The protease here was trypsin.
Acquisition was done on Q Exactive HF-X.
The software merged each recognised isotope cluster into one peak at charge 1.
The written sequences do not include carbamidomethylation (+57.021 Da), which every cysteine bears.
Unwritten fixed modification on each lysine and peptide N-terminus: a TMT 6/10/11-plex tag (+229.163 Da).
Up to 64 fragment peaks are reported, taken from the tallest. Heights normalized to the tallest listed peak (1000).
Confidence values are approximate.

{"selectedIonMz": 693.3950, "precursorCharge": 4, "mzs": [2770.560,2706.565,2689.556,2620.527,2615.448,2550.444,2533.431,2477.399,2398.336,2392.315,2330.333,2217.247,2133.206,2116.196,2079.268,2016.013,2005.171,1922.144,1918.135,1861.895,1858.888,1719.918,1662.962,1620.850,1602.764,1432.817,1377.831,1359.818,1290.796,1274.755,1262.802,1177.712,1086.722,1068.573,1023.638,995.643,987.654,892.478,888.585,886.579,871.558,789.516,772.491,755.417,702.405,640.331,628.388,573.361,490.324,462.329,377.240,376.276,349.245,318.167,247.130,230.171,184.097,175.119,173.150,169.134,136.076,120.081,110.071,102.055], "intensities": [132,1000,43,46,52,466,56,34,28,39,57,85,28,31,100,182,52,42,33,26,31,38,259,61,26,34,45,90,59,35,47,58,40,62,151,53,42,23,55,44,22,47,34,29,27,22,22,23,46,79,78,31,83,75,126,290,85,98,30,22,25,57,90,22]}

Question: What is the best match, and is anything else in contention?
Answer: FIM[Oxidation]ESGAKGCEVVVSGKLR
Estimated confidence: 0.99
Close rivals: -

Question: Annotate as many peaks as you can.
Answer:
175.12 → y1 +R
789.52 → y5
888.59 → y6 +V
987.65 → y7 +V
1086.72 → y8 +V
1432.82 → y11 +GCE
1918.14 → y14 +GAK
2005.17 → y15 +S
377.24 → b1 +F
490.32 → b2 +I
772.49 → y5-NH3
871.56 → y6-NH3
2116.20 → y16-H2O
2217.25 → y17-CH4SO
2330.33 → y18-CH4SO
573.36 → b3-CH4SO
702.41 → b4-CH4SO
1274.76 → b8-CH4SO
1620.85 → b11-CH4SO
1719.92 → b12-CH4SO
349.25 → a1
462.33 → a2
2770.56 → p
102.06 → imm E
120.08 → imm F
230.17 → intact tag

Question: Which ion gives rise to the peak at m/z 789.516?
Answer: m/z 789.516, ion y5, the last 5 residues (SGKLR), charge 1+.

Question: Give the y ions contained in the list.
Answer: y1, y5, y6, y7, y8, y11, y14 and y15.